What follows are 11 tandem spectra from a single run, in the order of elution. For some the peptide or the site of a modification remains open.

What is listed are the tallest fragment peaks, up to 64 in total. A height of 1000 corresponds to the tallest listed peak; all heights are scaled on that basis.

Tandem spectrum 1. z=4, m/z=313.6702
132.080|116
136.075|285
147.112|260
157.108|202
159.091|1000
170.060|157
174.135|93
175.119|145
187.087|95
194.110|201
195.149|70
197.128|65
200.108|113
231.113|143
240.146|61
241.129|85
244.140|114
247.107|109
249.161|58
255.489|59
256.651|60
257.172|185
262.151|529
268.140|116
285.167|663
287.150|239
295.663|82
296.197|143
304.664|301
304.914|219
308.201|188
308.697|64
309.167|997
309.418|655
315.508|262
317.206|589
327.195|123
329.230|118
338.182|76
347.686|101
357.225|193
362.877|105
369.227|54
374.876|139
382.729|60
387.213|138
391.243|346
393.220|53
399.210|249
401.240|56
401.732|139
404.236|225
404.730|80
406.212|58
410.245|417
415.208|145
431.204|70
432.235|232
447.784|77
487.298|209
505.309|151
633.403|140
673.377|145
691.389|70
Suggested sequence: EYRKYIHSR
Chance of being right: 0.98
Precursor error: -0.2 ppm | Share of listed intensity explained: 29% | Protein: Rho-related BTB domain-containing protein 3 (RHOBTB3, O94955)
Marked peaks:
136.075 → imm. Y
157.108 → y1-18
175.119 → y1
200.108 → y3^2
244.140 → y2-18
256.651 → y4^2
262.151 → y2
309.167 → prec-18^4
309.418 → prec-18^4 iso1
338.182 → y5^2
374.876 → y8^3
393.220 → y6-18^2
399.210 → y3
431.204 → b3-18

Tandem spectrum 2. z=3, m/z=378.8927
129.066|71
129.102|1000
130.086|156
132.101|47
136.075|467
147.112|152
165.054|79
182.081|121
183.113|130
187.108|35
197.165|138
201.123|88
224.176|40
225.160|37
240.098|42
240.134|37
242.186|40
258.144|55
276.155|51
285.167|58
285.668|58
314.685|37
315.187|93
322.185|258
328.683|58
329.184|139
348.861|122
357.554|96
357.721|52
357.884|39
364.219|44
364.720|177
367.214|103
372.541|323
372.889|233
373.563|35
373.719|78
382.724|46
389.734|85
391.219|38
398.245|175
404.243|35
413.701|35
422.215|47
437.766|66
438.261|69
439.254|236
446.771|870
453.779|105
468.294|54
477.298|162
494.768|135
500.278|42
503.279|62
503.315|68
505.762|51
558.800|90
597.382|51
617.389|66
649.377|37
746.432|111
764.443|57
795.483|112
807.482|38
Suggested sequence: ELPHRIIKE
Chance of being right: 0.95
Precursor error: +0.5 ppm | Share of listed intensity explained: 27% | Protein: Putative ubiquitin-conjugating enzyme E2 N-like (UBE2NL, Q5JXB2)
Marked peaks:
258.144 → y2-18
276.155 → y2
372.889 → prec-18^3
373.719 → b6^2
389.734 → y6-17^2
391.219 → internal PHR
398.245 → y6^2
437.766 → y7-18^2
438.261 → y7-17^2
446.771 → y7^2
503.315 → y8^2
617.389 → internal PHRII
746.432 → b6
795.483 → y6

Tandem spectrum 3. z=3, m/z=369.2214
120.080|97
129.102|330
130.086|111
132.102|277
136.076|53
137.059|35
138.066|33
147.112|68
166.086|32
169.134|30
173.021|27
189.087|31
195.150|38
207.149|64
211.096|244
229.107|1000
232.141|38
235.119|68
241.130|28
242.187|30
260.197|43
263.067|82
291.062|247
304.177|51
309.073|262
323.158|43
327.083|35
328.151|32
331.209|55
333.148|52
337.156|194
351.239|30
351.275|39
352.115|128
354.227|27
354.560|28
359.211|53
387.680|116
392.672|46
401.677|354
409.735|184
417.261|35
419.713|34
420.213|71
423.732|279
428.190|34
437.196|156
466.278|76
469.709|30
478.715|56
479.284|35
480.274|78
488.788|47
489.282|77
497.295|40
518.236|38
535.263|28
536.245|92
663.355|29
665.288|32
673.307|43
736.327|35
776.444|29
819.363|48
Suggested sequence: RFISGREIK
Chance of being right: 0.90
Precursor error: +1.8 ppm | Share of listed intensity explained: 19% | Protein: PHD finger protein 1 (PHF1, O43189)
Marked peaks:
120.080 → imm. F
129.102 → y1-18
130.086 → y1-17
147.112 → y1
242.187 → y2-18
260.197 → y2
304.177 → b2
359.211 → b6^2
417.261 → b3
423.732 → b7^2
480.274 → b8^2

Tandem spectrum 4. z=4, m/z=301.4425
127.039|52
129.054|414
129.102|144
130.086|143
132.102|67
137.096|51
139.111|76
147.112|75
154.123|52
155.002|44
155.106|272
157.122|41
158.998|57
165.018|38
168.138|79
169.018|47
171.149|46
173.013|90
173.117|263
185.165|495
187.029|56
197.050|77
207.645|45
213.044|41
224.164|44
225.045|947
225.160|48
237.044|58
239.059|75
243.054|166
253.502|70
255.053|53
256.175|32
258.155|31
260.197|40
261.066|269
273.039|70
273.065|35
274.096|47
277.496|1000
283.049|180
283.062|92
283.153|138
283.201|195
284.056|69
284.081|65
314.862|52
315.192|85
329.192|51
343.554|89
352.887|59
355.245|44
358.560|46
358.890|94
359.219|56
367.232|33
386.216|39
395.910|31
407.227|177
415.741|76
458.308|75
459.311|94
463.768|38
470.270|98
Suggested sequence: unassigned

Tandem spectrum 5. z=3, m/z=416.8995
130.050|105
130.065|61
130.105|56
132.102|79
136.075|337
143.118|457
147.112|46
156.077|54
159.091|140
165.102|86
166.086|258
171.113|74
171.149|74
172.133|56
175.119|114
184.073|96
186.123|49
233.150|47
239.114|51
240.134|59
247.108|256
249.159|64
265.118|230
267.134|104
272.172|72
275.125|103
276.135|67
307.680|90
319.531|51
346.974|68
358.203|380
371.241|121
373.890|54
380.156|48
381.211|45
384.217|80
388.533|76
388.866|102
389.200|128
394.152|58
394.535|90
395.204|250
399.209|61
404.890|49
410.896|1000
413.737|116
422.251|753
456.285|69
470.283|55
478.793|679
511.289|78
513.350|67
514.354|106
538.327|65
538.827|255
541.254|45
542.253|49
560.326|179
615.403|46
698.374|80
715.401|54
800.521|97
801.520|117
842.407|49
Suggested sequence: EYIKTWRPR
Chance of being right: 0.99
Precursor error: -0.7 ppm | Share of listed intensity explained: 49%
Marked peaks:
136.075 → imm. Y
159.091 → imm. W
175.119 → y1
265.118 → a2
272.172 → y2
307.680 → y4^2
319.531 → y7^3
358.203 → y5^2
410.896 → prec-18^3
413.737 → y6-17^2
422.251 → y6^2
470.283 → y7-17^2
478.793 → y7^2
560.326 → y8^2
698.374 → y5-17
715.401 → y5

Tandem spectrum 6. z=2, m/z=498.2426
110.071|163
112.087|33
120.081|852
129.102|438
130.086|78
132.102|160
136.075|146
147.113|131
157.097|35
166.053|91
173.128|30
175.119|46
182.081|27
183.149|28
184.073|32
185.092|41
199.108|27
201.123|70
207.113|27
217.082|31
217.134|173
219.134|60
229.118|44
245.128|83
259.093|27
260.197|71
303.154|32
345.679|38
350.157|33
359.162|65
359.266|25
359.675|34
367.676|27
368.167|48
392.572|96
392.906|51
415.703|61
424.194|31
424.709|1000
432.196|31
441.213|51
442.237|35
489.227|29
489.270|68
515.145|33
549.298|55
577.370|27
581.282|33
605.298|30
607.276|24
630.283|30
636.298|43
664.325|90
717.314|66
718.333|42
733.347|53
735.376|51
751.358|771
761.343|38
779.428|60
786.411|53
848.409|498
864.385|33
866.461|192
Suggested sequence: FPSDRSSSL
Chance of being right: 0.95
Precursor error: -1.3 ppm | Share of listed intensity explained: 59% | Protein: GRB2-associated-binding protein 1 (GAB1, Q13480)
Marked peaks:
112.087 → imm. R-17
120.081 → imm. F
132.102 → y1
157.097 → internal PS-28
185.092 → internal PS
201.123 → y2-18
217.134 → a2
219.134 → y2
245.128 → b2
415.703 → y8-18^2
424.709 → y8^2
549.298 → y5
630.283 → internal PSDRSS
664.325 → y6
733.347 → y7-18
751.358 → y7
848.409 → y8
864.385 → b8

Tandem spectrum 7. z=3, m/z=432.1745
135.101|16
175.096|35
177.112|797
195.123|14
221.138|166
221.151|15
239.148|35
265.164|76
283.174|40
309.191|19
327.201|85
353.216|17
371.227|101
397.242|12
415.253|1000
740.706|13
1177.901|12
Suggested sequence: unassigned

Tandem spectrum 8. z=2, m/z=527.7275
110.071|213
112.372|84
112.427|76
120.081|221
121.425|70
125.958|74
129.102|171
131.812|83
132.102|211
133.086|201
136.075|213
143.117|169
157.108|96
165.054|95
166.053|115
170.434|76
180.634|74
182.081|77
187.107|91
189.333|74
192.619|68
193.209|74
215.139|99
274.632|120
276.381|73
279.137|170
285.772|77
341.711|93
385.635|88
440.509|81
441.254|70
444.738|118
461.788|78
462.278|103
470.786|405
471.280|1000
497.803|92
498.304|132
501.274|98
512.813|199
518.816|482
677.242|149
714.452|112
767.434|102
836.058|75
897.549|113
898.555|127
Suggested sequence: not identified

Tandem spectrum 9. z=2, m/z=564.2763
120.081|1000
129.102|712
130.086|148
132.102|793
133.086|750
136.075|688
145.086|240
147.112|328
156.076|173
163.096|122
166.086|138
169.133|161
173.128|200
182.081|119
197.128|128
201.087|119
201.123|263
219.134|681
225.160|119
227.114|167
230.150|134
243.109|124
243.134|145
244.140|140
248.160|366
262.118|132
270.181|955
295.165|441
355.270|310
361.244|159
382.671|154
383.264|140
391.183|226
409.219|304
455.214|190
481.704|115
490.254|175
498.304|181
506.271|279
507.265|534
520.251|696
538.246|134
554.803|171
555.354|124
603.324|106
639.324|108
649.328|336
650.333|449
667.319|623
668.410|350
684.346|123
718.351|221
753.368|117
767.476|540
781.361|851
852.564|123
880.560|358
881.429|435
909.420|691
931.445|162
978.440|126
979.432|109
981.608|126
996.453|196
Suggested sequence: SRFEFNQSL
Chance of being right: 0.95
Precursor error: -2.4 ppm | Share of listed intensity explained: 39% | Protein: Ubiquitin carboxyl-terminal hydrolase 28 (USP28, Q96RU2)
Marked peaks:
120.081 → imm. F
132.102 → y1
201.123 → y2-18
219.134 → y2
227.114 → b2-17
244.140 → b2
382.671 → b6-17^2
391.183 → b6^2
455.214 → b7^2
520.251 → b4
639.324 → a5
667.319 → b5
753.368 → a6
781.361 → b6
881.429 → a7
909.420 → b7
978.440 → b8-18
979.432 → b8-17
996.453 → b8

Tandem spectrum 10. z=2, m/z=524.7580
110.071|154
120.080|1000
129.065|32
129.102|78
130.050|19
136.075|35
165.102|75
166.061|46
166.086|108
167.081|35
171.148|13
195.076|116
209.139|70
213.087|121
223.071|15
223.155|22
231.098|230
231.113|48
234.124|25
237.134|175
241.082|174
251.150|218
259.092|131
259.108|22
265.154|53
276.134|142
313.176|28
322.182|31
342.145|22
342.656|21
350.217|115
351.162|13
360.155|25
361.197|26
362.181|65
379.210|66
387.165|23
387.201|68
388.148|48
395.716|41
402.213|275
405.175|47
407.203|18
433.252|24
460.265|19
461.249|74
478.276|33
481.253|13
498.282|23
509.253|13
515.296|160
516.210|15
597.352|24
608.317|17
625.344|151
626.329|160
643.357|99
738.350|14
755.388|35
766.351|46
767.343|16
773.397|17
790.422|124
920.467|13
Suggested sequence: EEFQIHVF
Chance of being right: 0.98
Precursor error: -1.0 ppm | Share of listed intensity explained: 74% | Protein: Rab GTPase-activating protein 1-like (RABGAP1L, Q5R372)
Marked peaks:
110.071 → imm. H
120.080 → imm. F
166.086 → y1
209.139 → internal HV-28
223.155 → internal IH-28
231.098 → a2
237.134 → internal HV
241.082 → b2-18
251.150 → internal IH
259.092 → b2
265.154 → y2
276.134 → internal FQ
322.182 → y5^2
350.217 → internal IHV
379.210 → internal QIH
387.165 → internal EFQ-18
387.201 → y6-17^2
388.148 → b3-18
395.716 → y6^2
402.213 → y3
405.175 → internal EFQ
478.276 → internal QIHV
515.296 → y4
516.210 → b4-18
626.329 → y5-17
643.357 → y5
766.351 → b6-18
773.397 → y6-17
790.422 → y6

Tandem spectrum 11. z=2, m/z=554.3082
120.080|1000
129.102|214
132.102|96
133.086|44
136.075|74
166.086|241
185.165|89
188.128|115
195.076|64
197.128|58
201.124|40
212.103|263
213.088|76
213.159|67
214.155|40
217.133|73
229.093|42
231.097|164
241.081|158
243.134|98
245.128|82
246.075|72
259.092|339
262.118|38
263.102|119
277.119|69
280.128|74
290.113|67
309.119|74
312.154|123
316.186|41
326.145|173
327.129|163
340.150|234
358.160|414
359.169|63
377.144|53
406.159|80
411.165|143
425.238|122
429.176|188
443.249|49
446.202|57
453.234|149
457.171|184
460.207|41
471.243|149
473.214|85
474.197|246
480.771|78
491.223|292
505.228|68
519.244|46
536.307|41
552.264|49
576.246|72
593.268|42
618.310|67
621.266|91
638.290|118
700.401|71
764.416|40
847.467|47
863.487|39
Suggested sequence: FPVKEVFEL
Chance of being right: 0.95
Precursor error: +0.6 ppm | Share of listed intensity explained: 22% | Protein: DENN domain-containing protein 5A (DENND5A, Q6IQ26)
Marked peaks:
120.080 → imm. F
132.102 → y1
217.133 → a2
243.134 → y2-18
245.128 → b2
480.771 → y8^2
505.228 → internal EVFE
618.310 → y5-18
700.401 → b6
764.416 → y6
847.467 → b7
863.487 → y7
Likely also present: EEVIFPNNF [z=2] - y1 166.086, b2 259.092, y2 280.128, b3 358.160, b4 471.243, y4 491.223, y5 638.290

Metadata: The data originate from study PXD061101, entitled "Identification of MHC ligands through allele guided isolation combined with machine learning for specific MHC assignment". Material from Homo sapiens was analysed. Sample conditions: strain: LP-1; material: cell line MHC class I immunopeptides; extract: 50% acetonitrile C18 elution. Enzyme: none (no digestion step). These are HCD spectra acquired on Q Exactive.